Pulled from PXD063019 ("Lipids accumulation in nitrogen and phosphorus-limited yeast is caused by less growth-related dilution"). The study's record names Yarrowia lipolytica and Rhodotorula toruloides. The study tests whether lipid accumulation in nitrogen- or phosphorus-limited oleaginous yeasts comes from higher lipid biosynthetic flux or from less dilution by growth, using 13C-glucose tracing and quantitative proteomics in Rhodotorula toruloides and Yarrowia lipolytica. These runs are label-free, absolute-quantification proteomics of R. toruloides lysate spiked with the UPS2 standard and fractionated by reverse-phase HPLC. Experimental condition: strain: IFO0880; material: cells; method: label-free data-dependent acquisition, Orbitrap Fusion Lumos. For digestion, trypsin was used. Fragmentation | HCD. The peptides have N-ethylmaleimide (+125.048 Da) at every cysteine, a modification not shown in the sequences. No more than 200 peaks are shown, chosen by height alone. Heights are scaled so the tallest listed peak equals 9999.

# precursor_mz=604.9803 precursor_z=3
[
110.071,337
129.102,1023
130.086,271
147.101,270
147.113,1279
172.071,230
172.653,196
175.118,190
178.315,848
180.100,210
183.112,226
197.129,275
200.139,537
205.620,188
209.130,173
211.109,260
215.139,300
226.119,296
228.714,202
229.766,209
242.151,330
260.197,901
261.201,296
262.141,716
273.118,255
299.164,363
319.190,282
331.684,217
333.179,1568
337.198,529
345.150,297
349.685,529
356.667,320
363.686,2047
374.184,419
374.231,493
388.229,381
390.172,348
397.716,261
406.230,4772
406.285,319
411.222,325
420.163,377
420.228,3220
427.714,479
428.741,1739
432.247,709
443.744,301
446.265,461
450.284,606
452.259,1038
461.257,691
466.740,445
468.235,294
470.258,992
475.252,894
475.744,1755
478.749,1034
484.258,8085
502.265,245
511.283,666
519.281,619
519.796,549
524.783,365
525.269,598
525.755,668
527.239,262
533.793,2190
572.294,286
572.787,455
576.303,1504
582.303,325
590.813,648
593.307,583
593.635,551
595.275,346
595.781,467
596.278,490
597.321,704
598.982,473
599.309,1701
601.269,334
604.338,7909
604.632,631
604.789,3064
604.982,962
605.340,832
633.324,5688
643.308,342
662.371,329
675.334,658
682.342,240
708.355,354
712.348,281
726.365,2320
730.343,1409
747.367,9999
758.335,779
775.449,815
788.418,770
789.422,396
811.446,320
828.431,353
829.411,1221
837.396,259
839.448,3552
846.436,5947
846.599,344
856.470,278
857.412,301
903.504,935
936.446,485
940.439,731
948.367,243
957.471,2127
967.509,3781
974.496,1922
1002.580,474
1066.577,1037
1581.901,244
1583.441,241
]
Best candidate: KAHLM(ox)EIQVNGGSVADK, 99%
Mods: oxidation on M5 | Formula: C76H129N23O26S | Monoisotopic mass: 1811.9200 Da | Precursor error: -0.5 ppm | Intensity explained: 63% | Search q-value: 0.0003 | Order not shown by the fragments: K1-A2
Identified fragments: 147.113 y1, 262.141 y2, 333.179 y3, 432.247 y4, 519.281 y5, 576.303 y6, 633.324 y7, 747.367 y8, 374.184 y8^2, 846.436 y9, 974.496 y10, 200.139 b2, 337.198 b3, 450.284 b4, 597.321 b5, 299.164 b5^2, 726.365 b6, 363.686 b6^2, 839.448 b7, 420.228 b7^2, 967.509 b8, 484.258 b8^2, 1066.577 b9, 533.793 b9^2, 590.813 b10^2, 129.102 y1-H2O, 130.086 y1-NH3, 730.343 y8-NH3, 828.431 y9-H2O, 829.411 y9-NH3, 957.471 y10-NH3, 478.749 y10-H2O^2, 183.112 b2-NH3, 319.190 b3-H2O, 708.355 b6-H2O, 775.449 b7-CH4SO, 411.222 b7-H2O^2, 903.504 b8-CH4SO, 475.252 b8-H2O^2, 475.744 b8-NH3^2, 1002.580 b9-CH4SO, 524.783 b9-H2O^2, 582.303 b10-NH3^2, 598.982 prec-H2O^3, 599.309 prec-NH3^3, 604.982 prec^3, 172.071 internal NG, 242.151 internal IQ, 390.172 internal LM(ox)E, 110.071 Imm-H